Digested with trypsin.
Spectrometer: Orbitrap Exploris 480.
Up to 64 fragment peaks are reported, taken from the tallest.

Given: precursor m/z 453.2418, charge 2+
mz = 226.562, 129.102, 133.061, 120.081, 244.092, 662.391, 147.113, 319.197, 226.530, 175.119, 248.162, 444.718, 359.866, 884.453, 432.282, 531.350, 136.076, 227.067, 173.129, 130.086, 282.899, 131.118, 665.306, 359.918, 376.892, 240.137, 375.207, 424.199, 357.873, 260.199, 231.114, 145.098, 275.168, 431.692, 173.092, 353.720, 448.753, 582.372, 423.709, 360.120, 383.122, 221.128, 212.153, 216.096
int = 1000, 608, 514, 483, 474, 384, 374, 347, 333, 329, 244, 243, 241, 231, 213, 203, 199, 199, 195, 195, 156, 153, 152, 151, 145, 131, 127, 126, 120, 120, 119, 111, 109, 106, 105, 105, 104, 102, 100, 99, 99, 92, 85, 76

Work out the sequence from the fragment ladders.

From precursor m/z 453.2418 and charge 2+, the neutral mass comes to 904.469 Da.

For the y series, read from the C-terminus and start from water plus a proton (19.018):
y1 147.113: +128.095 = K
y2 248.162: +101.049 = T
y3 319.197: +71.035 = A
y4 432.282: +113.085 = L/I
y5 531.350: +99.068 = V
y6 662.391: +131.041 = M
From the last y ion up to MH+: 243.09 = a gap that fits D + Q, or E + N, or G + W (order open)

Sequence with mass gaps: [gap 243.09]MVLATK. L is written for L/I.

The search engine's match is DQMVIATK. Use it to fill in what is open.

DQ accounts for the 243.09 gap (calc. 243.086).
Total: 904.469 Da calculated, 904.469 Da from the precursor.

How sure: 0.99
Fragment ions: 147.113: y1 | 248.162: y2 | 319.197: y3 | 432.282: y4 | 531.350: y5 | 662.391: y6 | 244.092: b2 | 129.102: y1-18 | 130.086: y1-17 | 227.067: b2-17 | 216.096: a2